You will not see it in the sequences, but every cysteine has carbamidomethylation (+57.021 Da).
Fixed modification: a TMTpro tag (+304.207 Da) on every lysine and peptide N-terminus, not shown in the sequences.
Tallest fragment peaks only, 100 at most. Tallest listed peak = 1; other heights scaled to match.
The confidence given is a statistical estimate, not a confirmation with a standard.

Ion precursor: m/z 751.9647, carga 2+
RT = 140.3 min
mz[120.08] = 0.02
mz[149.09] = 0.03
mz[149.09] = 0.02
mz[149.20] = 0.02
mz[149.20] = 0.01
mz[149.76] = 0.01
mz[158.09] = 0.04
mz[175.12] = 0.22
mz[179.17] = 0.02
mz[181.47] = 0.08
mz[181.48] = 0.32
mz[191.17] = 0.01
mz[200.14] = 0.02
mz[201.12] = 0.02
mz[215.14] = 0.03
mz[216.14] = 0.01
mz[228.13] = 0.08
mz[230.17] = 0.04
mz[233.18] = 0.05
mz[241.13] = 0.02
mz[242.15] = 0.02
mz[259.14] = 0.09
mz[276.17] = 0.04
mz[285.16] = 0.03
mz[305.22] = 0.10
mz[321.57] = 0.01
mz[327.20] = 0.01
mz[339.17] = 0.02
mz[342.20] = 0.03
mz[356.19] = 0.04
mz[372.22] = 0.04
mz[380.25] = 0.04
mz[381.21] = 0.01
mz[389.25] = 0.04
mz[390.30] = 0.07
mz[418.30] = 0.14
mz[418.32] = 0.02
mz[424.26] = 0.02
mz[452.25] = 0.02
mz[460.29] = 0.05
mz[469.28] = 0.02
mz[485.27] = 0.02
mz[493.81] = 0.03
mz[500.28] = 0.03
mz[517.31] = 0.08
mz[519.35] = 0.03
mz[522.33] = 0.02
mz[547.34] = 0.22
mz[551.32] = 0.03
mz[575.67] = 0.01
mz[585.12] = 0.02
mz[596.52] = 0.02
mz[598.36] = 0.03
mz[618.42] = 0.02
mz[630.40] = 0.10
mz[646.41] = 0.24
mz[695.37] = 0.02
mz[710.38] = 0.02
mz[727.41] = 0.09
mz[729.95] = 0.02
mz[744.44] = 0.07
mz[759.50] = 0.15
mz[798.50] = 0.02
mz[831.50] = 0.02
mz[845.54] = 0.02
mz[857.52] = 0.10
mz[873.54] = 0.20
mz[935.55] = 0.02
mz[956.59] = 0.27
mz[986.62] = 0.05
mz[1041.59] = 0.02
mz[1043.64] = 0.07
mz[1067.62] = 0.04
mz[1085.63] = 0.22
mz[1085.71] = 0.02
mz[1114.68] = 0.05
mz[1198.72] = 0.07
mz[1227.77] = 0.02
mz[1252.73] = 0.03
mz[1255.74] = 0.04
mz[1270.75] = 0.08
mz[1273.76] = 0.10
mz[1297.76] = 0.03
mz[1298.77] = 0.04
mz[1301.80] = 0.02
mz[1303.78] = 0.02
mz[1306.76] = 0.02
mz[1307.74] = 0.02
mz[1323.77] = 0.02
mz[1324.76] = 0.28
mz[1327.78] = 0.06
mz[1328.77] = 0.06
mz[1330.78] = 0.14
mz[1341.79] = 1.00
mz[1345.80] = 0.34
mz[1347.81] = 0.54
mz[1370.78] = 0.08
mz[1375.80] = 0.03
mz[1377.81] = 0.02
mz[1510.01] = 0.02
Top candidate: LEVLNLGALTR
P(correct): 99%
Elemental formula: C61[13C]7H120N16[15N]2O19 | Error: -0.3 ppm | Explained intensity: 41% | Backbone bonds with an ion: 10 of 10 | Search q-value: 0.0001 | Protein match: PH domain leucine-rich repeat-containing protein phosphatase 2 (Phlpp2, Q8BXA7) | Order taken from the database: none
Fragment assignments:
y1	175.12
y2	276.17
y3	389.25
y4	460.29
y5	517.31
y6	630.40
y7	744.44
y8	857.52
y9	956.59
y10	1085.63
b1	418.30
b2	547.34
b3	646.41
b4	759.50
b5	873.54
b6	986.62
b7	1043.64
b8	1114.68
b9	1227.77
y1-NH3	158.09
y2-NH3	259.14
y3-NH3	372.22
y5-NH3	500.28
y7-NH3	727.41
y10-H2O	1067.62
a1	390.30
a2	519.35
a3	618.42
a5	845.54
LGA internal	242.15
NLG internal	285.16
VLN internal	327.20
EVL internal	342.20
NLGA internal	356.19
whole tag	305.22

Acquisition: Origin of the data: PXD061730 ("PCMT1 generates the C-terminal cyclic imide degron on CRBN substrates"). Organisms in this study: Homo sapiens and Mus musculus. The peptides result from digestion with trypsin. Mass spectrometer Orbitrap Eclipse, fragmentation HCD.